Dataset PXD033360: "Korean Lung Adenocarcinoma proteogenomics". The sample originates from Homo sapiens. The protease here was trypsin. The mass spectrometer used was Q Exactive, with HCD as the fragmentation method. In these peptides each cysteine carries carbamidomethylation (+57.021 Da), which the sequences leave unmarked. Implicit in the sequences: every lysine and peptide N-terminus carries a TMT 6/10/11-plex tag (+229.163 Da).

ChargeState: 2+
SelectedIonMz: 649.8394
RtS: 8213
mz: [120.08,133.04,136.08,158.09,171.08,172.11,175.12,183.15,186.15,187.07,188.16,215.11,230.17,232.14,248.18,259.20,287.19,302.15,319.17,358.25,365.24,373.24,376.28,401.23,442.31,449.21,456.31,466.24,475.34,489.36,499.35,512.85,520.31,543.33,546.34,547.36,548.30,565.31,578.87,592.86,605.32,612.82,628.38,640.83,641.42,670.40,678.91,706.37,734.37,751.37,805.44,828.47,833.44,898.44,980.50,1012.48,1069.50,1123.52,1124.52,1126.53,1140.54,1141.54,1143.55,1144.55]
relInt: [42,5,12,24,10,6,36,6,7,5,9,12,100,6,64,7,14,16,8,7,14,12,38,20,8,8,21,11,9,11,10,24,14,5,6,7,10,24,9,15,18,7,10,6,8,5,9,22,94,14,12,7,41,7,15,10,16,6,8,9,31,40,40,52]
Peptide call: GNFGEVFSGR - 99%
Modified residues: only the fixed ones; Molecular formula: C55[13C]4H88N15[15N]O17; Calculated mass: 1297.6618 Da; Precursor mass error: +1.9 ppm; Explained intensity: 52%; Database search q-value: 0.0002; Measured neutral mass: 1297.664 Da; Residues the ladder does not order: none
Identified fragments: immonium F = 120.08 | y1-17 = 158.09 | y1 = 175.12 | internal GE = 187.07 | y2-17 = 215.11 | whole tag = 230.17 | y2 = 232.14 | a1 = 259.20 | b1 = 287.19 | y3-17 = 302.15 | y3 = 319.17 | a2 = 373.24 | b2 = 401.23 | y4-17 = 449.21 | y4 = 466.24 | a3 = 520.31 | b3 = 548.30 | y5 = 565.31 | b4 = 605.32 | precursor-18^2 = 640.83 | a5 = 706.37 | b5 = 734.37 | y7 = 751.37 | a6 = 805.44 | b6 = 833.44 | y8 = 898.44 | b7 = 980.50 | y9 = 1012.48